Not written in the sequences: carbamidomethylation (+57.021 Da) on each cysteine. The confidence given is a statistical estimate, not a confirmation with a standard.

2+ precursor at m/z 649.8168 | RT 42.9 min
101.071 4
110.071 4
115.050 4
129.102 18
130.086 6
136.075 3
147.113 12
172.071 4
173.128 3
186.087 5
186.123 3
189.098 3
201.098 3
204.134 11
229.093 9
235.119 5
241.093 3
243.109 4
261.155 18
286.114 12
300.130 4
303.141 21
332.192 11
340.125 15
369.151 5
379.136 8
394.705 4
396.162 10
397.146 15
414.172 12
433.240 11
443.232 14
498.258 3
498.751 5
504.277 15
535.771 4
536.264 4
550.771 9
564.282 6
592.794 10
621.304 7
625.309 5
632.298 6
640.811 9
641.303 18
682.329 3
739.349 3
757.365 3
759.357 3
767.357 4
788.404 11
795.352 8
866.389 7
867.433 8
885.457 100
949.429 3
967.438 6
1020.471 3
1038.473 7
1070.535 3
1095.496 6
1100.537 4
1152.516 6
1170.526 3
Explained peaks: imm. Q at 101.071, imm. H at 110.071, b2 at 115.050, y1-H2O at 129.102, y1-NH3 at 130.086, y1 at 147.113, b3 at 172.071, internal GQ at 186.087, y2-H2O at 186.123, a4 at 201.098, y2 at 204.134, b4 at 229.093, internal PH at 235.119, internal GGQ at 243.109, y3 at 261.155, b5 at 286.114, internal GGGQ at 300.130, y4 at 332.192, y8++ at 394.705, b6-H2O at 396.162, b6-NH3 at 397.146, b6 at 414.172, y5 at 433.240, y9++ at 443.232, y10-H2O++ at 498.258, y10-NH3++ at 498.751, y6 at 504.277, y11++ at 535.771, y12++ at 564.282, y13++ at 592.794, y14++ at 621.304, internal PHFATA at 625.309, precursor-H2O++ at 640.811, precursor-NH3++ at 641.303, a9 at 767.357, y8 at 788.404, b9 at 795.352, b10 at 866.389, y9 at 885.457, b11-H2O at 949.429, b11 at 967.438, b12-H2O at 1020.471, b12 at 1038.473, y11 at 1070.535, b13 at 1095.496, b14 at 1152.516
Suggested sequence: GGGGGQPHFATAGGK
Assignment confidence: very strong, 99%
Runners-up: none in contention
Modifications: none | Elemental formula: C55H83N19O18 | Theoretical neutral mass: 1297.6163 Da | Error: +2.1 ppm | Bond coverage: 13 of 14 | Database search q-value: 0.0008 | Cleavage: one end was not made by the enzyme | Order not shown by the fragments: H8-F9

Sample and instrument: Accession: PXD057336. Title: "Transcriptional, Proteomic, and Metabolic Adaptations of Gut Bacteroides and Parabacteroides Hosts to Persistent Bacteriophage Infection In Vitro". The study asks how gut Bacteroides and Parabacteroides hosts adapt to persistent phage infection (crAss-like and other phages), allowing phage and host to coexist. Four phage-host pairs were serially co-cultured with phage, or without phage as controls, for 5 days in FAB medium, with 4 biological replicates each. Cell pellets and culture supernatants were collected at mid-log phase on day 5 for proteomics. Protease for the digest: trypsin. Note that the data were acquired on Orbitrap Exploris 480 with HCD fragmentation.